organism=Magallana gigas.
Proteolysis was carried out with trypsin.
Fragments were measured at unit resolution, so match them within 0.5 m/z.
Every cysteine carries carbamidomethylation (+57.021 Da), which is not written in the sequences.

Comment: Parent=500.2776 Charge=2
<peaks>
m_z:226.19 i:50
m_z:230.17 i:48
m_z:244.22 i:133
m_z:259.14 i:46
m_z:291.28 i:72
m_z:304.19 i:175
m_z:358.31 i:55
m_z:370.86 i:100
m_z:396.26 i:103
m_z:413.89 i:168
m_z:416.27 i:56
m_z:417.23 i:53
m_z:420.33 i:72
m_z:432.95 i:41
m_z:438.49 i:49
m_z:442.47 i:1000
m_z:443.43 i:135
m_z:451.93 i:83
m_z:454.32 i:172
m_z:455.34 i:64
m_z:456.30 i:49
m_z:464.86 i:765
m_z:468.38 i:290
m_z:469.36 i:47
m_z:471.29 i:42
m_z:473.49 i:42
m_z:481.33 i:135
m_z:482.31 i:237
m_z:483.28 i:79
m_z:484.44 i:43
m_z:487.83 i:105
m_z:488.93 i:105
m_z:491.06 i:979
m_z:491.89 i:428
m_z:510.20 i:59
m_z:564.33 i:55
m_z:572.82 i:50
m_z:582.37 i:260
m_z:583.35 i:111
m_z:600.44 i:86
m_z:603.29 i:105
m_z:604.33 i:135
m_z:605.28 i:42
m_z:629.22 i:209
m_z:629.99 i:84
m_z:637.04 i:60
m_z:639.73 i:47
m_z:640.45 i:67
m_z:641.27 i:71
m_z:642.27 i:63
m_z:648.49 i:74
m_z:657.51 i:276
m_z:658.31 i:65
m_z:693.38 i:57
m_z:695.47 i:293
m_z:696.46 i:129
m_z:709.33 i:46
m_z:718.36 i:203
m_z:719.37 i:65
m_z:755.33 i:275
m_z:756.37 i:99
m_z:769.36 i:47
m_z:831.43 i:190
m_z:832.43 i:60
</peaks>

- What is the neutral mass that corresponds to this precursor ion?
  Result 998.541 Da; calc: (m/z − 1.00728) × 2.

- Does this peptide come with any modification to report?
  No, there is none to report.

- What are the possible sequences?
  APLNIAESGK
How sure: 0.99

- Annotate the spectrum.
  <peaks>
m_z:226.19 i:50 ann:none
m_z:230.17 i:48 ann:none
m_z:244.22 i:133 ann:none
m_z:259.14 i:46 ann:none
m_z:291.28 i:72 ann:y3
m_z:304.19 i:175 ann:none
m_z:358.31 i:55 ann:none
m_z:370.86 i:100 ann:none
m_z:396.26 i:103 ann:b4
m_z:413.89 i:168 ann:none
m_z:416.27 i:56 ann:none
m_z:417.23 i:53 ann:none
m_z:420.33 i:72 ann:y4
m_z:432.95 i:41 ann:none
m_z:438.49 i:49 ann:none
m_z:442.47 i:1000 ann:none
m_z:443.43 i:135 ann:none
m_z:451.93 i:83 ann:none
m_z:454.32 i:172 ann:none
m_z:455.34 i:64 ann:none
m_z:456.30 i:49 ann:none
m_z:464.86 i:765 ann:y9^2+
m_z:468.38 i:290 ann:none
m_z:469.36 i:47 ann:none
m_z:471.29 i:42 ann:none
m_z:473.49 i:42 ann:none
m_z:481.33 i:135 ann:none
m_z:482.31 i:237 ann:none
m_z:483.28 i:79 ann:none
m_z:484.44 i:43 ann:none
m_z:487.83 i:105 ann:none
m_z:488.93 i:105 ann:none
m_z:491.06 i:979 ann:none
m_z:491.89 i:428 ann:none
m_z:510.20 i:59 ann:none
m_z:564.33 i:55 ann:none
m_z:572.82 i:50 ann:none
m_z:582.37 i:260 ann:none
m_z:583.35 i:111 ann:none
m_z:600.44 i:86 ann:none
m_z:603.29 i:105 ann:none
m_z:604.33 i:135 ann:y6
m_z:605.28 i:42 ann:y6 M+1
m_z:629.22 i:209 ann:none
m_z:629.99 i:84 ann:none
m_z:637.04 i:60 ann:none
m_z:639.73 i:47 ann:none
m_z:640.45 i:67 ann:none
m_z:641.27 i:71 ann:none
m_z:642.27 i:63 ann:none
m_z:648.49 i:74 ann:none
m_z:657.51 i:276 ann:none
m_z:658.31 i:65 ann:none
m_z:693.38 i:57 ann:none
m_z:695.47 i:293 ann:none
m_z:696.46 i:129 ann:none
m_z:709.33 i:46 ann:b7
m_z:718.36 i:203 ann:y7
m_z:719.37 i:65 ann:y7 M+1
m_z:755.33 i:275 ann:none
m_z:756.37 i:99 ann:none
m_z:769.36 i:47 ann:none
m_z:831.43 i:190 ann:y8
m_z:832.43 i:60 ann:y8 M+1
</peaks>

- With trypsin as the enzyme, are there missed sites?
  None.